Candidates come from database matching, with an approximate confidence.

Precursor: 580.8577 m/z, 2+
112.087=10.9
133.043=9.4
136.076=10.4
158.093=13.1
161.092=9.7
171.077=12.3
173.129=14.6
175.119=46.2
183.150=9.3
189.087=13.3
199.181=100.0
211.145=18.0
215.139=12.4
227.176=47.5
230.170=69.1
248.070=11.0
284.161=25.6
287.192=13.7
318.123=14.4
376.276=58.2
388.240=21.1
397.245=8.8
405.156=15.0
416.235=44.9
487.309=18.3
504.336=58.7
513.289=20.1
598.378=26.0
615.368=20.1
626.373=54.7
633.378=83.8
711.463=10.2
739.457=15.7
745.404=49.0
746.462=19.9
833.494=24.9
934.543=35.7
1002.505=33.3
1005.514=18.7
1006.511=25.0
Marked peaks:
* 376.276 = y1 +K[TMT6plex]
* 504.336 = y2 +Q
* 633.378 = y3 +E
* 746.462 = y4 +I
* 833.494 = y5 +S
* 934.543 = y6 +T
* 227.176 = b2 +II
* 487.309 = y2-NH3
* 615.368 = y3-H2O
* 397.245 = b4-H2O
* 199.181 = a2
* 161.092 = internal-TS-CO
* 171.077 = internal-TS-H2O
* 189.087 = internal-TS
* 215.139 = internal-IT
* 230.170 = intact tag
Assignment: IITSIEQK[TMT6plex] (confident)
Mods: a TMT 6/10/11-plex tag on K8
Share of listed intensity explained: 53%
Cleavages seen: 6 of 7
Precursor neutral mass: 1159.701 Da

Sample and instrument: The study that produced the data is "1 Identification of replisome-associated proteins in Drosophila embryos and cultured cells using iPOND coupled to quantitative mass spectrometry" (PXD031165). The sample originates from Drosophila melanogaster. Conditions of this sample: extract: iPOND streptavidin pull-down of EdU-labelled nascent chromatin; multiplexed conditions: EdU pulse and thymidine chase replicates. Digested with trypsin. Fragmentation was done with HCD.